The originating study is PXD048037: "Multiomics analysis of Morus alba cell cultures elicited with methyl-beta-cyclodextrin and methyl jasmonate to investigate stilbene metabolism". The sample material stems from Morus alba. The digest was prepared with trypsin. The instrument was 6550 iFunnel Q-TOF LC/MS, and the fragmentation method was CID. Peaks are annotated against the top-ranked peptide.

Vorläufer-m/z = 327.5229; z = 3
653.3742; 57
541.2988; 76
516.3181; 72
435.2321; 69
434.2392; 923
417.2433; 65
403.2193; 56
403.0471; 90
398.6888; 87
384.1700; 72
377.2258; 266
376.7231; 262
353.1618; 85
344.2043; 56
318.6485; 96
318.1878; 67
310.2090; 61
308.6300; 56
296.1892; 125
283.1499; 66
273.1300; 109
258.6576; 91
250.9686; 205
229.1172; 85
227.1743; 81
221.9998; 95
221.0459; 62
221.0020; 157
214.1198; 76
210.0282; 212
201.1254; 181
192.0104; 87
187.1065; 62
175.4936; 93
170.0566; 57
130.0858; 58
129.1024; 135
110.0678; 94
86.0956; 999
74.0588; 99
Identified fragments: 86.0956 [imm. L/I], 434.2392 [y8^2], 376.7231 [y7^2], 201.1254 [a2], 129.1024 [y1-H2O], 74.0588 [y1^2], 258.6576 [y5^2], 229.1172 [b2], 214.1198 [int(NV)], 516.3181 [y5], 417.2433 [y4], 130.0858 [y1-NH3], 653.3742 [y6]
Sequence: LDVHVGNVK (99%)
Calculated mass: 979.5451 Da
Explained intensity: 54%
Protein: Malate dehydrogenase (L484_021791, W9QHK5)
Location: 172-180
Residues whose order the peaks leave open: G6-V8